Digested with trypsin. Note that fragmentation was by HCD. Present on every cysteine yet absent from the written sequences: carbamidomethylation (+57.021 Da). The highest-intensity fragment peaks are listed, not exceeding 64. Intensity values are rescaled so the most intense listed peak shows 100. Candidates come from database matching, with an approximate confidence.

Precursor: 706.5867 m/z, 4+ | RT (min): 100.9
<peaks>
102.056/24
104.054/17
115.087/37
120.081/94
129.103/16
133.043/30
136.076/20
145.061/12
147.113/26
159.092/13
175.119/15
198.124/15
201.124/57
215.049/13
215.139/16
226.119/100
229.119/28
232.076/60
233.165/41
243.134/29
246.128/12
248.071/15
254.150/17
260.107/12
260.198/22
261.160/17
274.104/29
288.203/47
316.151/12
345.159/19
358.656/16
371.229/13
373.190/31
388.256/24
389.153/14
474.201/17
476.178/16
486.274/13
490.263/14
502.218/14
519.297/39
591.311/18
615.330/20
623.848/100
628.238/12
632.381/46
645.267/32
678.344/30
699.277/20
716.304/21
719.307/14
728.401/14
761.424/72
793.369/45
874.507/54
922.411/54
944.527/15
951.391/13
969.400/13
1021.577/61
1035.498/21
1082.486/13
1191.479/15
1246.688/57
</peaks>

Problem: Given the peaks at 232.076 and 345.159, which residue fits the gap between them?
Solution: The spacing comes out at 113.083. That corresponds to leucine or isoleucine (L/I), residue mass 113.084.

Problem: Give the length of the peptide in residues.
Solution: Peptide length = 25 residues.

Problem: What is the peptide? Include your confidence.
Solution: ACIENGASCIDISGEPQFLELMQLK
Estimated confidence: firm, 99%
Other contenders: -

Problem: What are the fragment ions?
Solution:
ion	m/z
imm. E	102.056
imm. M	104.054
imm. F	120.081
y1-H2O	129.103
imm. C(cam)	133.043
internal SG	145.061
y1	147.113
internal PQ-CO	198.124
internal IS	201.124
internal IE-CO	215.139
internal PQ	226.119
internal ID	229.119
b2	232.076
internal FL-CO	233.165
internal IE	243.134
internal SC	248.071
internal MQ	260.107
y2	260.198
internal FL	261.160
internal SGE	274.104
internal DIS	316.151
b3	345.159
y3-NH3	371.229
internal PQF	373.190
y3	388.256
internal CID	389.153
b4	474.201
internal SCID	476.178
internal PQFL	486.274
y4	519.297
y10-NH3 2+	615.330
y10 2+	623.848
b6-NH3	628.238
y5	632.381
b6	645.267
b7-NH3	699.277
b7	716.304
internal PQFLEL	728.401
y6	761.424
y7	874.507
y8	1021.577
b11	1191.479
y10	1246.688

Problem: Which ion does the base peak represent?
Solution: It is y10 2+ at m/z 623.848: the last 10 residues (PQFLELMQLK), charge 2+.

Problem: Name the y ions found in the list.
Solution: y1, y2, y3, y4, y5, y6, y7, y8 and y10.

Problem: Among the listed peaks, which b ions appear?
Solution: b2, b3, b4, b6, b7 and b11.